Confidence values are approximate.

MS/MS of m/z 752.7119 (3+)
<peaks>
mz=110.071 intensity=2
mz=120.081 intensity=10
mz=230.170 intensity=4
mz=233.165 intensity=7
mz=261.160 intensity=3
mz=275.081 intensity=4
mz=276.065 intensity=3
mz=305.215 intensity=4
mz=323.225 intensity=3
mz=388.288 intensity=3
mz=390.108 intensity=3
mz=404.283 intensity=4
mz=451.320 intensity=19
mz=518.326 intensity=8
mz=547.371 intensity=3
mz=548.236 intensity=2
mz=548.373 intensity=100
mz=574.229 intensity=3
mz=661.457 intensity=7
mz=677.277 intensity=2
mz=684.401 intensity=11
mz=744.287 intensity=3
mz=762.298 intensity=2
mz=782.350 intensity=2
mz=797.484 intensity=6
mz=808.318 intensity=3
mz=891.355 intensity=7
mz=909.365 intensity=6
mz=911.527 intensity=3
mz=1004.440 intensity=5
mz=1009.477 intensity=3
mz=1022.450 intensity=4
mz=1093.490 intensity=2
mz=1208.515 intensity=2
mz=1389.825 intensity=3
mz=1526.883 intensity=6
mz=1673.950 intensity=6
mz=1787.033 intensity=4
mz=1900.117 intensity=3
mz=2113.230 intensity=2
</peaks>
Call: FLDGDEMTLADC[+57.0215]NLLPK[+304.2071]
Conf.: 0.99
Elemental formula: C92[13C]7H159N21[15N]2O32S2
Calculated monoisotopic mass: 2255.1138 Da
Share of listed intensity explained: 70%
Backbone bonds with an ion: 11 of 16
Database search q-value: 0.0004
From protein: Chloride intracellular channel protein 4 (Clic4, Q9Z0W7)
Organism: Rattus norvegicus
Precursor neutral mass: 2255.114 Da
Order taken from the database: F1-L2, D3-D5, C12-L14
Peak identities:
- 451.320: y1
- 548.373: y2
- 661.457: y3
- 261.160: b2
- 548.236: b5
- 677.277: b6
- 808.318: b7
- 909.365: b8
- 1022.450: b9
- 1093.490: b10
- 1208.515: b11
- 891.355: b8-H2O
- 1004.440: b9-H2O
- 233.165: a2
- 275.081: int(C[+57.0215]N)
- 276.065: int(DC[+57.0215])
- 390.108: int(DC[+57.0215]N)
- 120.081: immonium F
- 305.215: cleaved tag

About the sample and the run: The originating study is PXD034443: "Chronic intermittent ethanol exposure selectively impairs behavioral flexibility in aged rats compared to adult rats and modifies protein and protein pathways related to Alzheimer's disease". The sample was sourced from Rattus norvegicus. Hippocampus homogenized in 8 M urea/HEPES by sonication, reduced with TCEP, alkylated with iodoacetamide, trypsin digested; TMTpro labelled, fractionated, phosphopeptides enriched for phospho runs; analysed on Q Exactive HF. Experimental condition: material: hippocampus; time: young adult (8 weeks old at start); tmt mix: ethanol gavage and water gavage rats; fraction: 19. Peptides were generated by digestion with trypsin. Data were collected on Q Exactive HF.